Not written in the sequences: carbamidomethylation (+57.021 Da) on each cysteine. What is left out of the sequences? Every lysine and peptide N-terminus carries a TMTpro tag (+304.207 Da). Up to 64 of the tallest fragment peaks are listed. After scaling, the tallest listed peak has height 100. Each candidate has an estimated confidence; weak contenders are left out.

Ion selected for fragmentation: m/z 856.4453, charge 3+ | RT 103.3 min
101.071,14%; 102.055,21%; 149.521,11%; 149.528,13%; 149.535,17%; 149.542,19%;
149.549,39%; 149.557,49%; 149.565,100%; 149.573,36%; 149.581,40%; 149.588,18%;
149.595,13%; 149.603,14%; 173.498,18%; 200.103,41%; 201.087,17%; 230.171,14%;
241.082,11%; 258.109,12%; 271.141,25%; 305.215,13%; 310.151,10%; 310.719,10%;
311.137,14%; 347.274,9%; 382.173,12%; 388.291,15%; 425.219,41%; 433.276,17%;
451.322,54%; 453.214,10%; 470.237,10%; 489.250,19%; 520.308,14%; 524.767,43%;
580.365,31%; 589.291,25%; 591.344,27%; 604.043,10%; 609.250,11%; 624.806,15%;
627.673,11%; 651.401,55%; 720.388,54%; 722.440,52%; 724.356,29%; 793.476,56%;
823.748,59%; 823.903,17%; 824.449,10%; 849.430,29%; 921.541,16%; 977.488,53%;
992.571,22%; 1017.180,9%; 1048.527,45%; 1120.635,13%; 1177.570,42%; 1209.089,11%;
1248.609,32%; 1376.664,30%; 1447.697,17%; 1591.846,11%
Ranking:
1. QSAEEQAQ(deam)AQAQAQAAAEK, probability 99%
Mods: deamidation on Q8
Mass error: +0.8 ppm
Bonds covered: 18 of 18
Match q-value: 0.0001
Taxon: Mus musculus
Stretches of unproven order: none
Marked peaks: immonium Q = 101.07, immonium E = 102.06, internal QA = 200.10, internal AE = 201.09, internal EQ = 258.11, internal AQA = 271.14, cleaved tag = 305.22, b1 = 433.28, y1 = 451.32, b2 = 520.31, y2 = 580.37, b3 = 591.34, y3 = 651.40, b4 = 720.39, y4 = 722.44, y5 = 793.48, b5 = 849.43, y6 = 921.54, b6 = 977.49, y7 = 992.57, b7 = 1048.53, y8 = 1120.64, b8 = 1177.57, b9 = 1248.61, b10 = 1376.66, b11 = 1447.70

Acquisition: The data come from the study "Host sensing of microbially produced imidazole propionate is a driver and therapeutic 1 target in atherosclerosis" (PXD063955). The specimen is from Mus musculus. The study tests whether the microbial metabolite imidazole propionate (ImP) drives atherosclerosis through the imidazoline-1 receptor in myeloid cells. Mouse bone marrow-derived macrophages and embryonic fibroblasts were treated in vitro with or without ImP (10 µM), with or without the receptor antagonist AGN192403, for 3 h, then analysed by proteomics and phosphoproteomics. Proteins were digested with trypsin. Spectra were recorded on Orbitrap Fusion using HCD fragmentation.